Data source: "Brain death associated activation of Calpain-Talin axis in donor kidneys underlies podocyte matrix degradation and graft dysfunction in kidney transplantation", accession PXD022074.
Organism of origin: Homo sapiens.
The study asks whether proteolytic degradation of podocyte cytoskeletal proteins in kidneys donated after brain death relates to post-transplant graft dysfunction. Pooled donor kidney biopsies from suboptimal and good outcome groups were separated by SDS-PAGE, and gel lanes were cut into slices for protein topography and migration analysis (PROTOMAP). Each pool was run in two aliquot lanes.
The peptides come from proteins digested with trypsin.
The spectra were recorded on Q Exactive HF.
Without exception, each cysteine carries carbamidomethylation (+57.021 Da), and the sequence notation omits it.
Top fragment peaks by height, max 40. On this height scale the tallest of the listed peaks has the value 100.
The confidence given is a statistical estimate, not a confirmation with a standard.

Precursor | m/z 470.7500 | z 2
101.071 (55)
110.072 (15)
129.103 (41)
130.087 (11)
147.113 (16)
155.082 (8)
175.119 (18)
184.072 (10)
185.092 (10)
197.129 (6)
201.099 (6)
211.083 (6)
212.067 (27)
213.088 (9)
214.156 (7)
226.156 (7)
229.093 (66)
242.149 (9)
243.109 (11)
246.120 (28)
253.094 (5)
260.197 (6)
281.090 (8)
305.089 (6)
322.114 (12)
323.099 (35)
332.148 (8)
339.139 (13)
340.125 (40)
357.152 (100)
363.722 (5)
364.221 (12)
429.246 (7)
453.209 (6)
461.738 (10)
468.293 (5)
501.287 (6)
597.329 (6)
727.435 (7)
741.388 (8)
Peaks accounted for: 147.113 = y1 +K, 260.197 = y2 +L, 468.293 = y4 +AH, 597.329 = y5 +E, 741.388 = y7 +GS, 129.103 = y1-18, 130.087 = y1-17, 332.148 = b7-18^2+, 101.071 = a1, 461.738 = prec-18^2+, 110.072 = H immonium
Candidate sequences:
- QAGSEAHLK [0.90]
Modified residues: none | Error: +8.6 ppm | Intensity explained: 27% | Cleavages seen: 5 of 8 | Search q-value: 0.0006 | Source protein: Peptide chain release factor 1-like, mitochondrial (MTRF1L, Q9UGC7) | Protein positions: 50-58 | Protein's organism: Homo sapiens | Observed mass: 939.485 Da | Residues whose order the peaks leave open: Q1-A2, G3-S4, A6-H7